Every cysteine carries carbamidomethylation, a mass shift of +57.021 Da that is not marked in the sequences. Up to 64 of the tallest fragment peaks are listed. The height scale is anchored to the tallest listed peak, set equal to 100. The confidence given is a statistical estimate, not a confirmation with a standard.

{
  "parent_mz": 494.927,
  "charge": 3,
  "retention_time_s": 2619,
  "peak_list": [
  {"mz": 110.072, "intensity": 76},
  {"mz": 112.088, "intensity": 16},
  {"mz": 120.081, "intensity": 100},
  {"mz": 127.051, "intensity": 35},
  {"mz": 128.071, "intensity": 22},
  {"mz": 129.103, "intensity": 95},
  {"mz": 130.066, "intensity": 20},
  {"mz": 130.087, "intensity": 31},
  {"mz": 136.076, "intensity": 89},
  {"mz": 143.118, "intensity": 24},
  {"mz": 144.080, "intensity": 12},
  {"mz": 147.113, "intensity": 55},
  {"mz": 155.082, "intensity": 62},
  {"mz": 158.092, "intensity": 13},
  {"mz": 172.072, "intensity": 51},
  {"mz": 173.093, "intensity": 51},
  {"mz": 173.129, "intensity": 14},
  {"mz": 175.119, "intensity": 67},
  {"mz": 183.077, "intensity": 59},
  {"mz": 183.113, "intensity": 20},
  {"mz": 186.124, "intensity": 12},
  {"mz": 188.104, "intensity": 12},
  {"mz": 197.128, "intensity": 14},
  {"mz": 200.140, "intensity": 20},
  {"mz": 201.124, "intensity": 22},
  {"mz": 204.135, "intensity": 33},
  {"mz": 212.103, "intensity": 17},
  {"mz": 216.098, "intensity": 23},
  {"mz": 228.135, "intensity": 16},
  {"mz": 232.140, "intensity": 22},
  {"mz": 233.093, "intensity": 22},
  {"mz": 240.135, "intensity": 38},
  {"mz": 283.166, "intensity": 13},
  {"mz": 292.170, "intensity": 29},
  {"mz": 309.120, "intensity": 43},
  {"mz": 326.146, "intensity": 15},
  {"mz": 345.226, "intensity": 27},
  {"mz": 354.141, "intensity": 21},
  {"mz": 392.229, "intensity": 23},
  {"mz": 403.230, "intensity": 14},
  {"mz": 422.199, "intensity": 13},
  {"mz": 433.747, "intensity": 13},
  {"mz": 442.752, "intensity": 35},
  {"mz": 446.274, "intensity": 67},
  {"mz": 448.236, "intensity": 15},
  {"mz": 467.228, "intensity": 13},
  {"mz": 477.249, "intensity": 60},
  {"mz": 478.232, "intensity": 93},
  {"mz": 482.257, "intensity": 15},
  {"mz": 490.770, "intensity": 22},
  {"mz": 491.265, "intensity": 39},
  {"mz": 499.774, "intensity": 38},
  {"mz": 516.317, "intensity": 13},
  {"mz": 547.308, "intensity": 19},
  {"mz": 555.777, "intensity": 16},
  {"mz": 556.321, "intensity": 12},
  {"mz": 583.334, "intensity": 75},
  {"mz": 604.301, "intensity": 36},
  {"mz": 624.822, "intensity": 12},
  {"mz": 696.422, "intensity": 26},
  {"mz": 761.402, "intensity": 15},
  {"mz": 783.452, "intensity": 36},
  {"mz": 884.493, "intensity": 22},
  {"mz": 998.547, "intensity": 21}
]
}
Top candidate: EAGNINTSLHTLGR (confidence 99%)
Modified residues: none
Formula: C61H103N21O22
Calculated monoisotopic mass: 1481.7587 Da
Matched intensity: 50%
Protein match: Kinesin-like protein KIF20A (KIF20A, O95235)
Position in protein: 426-439
Organism: Homo sapiens
Order taken from the database: E1-N4
Annotated peaks:
- imm(H), 110.072
- y5, 583.334
- y1, 175.119
- y4, 446.274
- b2-H2O, 183.077
- a2, 173.093
- int GN, 172.072
- y9-NH3²⁺, 491.265
- y9²⁺, 499.774
- y7, 783.452
- y8²⁺, 442.752
- y5²⁺, 292.170
- y3, 345.226
- y6, 696.422
- int NT, 216.098
- y7²⁺, 392.229
- y9-H2O²⁺, 490.770
- y2, 232.140
- int SL, 201.124
- y8, 884.493
- b4-H2O, 354.141
- y9, 998.547
- int SL-H2O, 183.113
- int NI-CO, 200.140
- y10-H2O²⁺, 547.308
- int NI, 228.135
- imm(R-NH3), 112.088
- int SL-CO, 173.129
- y1-NH3, 158.092
- y8-H2O²⁺, 433.747
- b5-H2O, 467.228
- y5-H2O²⁺, 283.166
- int NT-CO, 188.104
- y10²⁺, 556.321

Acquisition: The specimen is from Homo sapiens. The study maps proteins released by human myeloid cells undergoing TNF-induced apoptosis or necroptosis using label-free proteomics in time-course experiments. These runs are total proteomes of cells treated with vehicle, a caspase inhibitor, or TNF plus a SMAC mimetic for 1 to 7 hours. The sample: time: 7 h; method: label-free. Peptides were generated by digestion with trypsin. Frag. method: HCD.